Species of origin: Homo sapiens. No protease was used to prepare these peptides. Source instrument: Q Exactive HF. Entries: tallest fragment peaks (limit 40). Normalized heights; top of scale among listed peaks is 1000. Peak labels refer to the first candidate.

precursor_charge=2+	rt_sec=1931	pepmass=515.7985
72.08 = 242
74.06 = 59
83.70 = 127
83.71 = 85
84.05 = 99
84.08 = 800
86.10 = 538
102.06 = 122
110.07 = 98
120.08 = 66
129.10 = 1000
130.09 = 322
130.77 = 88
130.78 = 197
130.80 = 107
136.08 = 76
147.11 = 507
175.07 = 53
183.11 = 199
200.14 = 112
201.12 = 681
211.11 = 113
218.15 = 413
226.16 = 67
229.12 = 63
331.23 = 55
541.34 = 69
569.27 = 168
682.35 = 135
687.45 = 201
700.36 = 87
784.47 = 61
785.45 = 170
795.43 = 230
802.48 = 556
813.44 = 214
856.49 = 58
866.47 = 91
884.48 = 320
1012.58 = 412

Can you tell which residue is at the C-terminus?
Lysine, symbol K.

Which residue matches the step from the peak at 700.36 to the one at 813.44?
That is a gap of 113.08, so it matches leucine or isoleucine (L/I) (residue mass 113.08).

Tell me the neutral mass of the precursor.
1029.582 Da, from (m/z − 1.00728) × 2.

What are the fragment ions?
mz,ion
129.10,y1-H2O
84.08,imm K-NH3
201.12,a2
802.48,y7
86.10,imm L/I
147.11,y1
218.15,y2
130.09,y1-NH3
884.48,b8
72.08,imm V
795.43,b7-H2O
813.44,b7
687.45,y6
785.45,y7-NH3
569.27,b5-H2O
682.35,b6-H2O
102.06,a1
211.11,b2-H2O
200.14,y2-H2O
84.05,imm E-H2O
866.47,b8-H2O
700.36,b6
229.12,b2
784.47,y7-H2O
856.49,a8
331.23,y3

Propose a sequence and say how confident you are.
EVDSRLIAK
Match confidence: 99%

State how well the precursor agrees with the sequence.
A theoretical m/z of 515.7982 puts the error at +0.6 ppm.

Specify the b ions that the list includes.
b2, b6, b7 and b8.

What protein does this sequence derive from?
WD repeat- and FYVE domain-containing protein 4 (WDFY4, Q6ZS81), residues 1309 to 1317.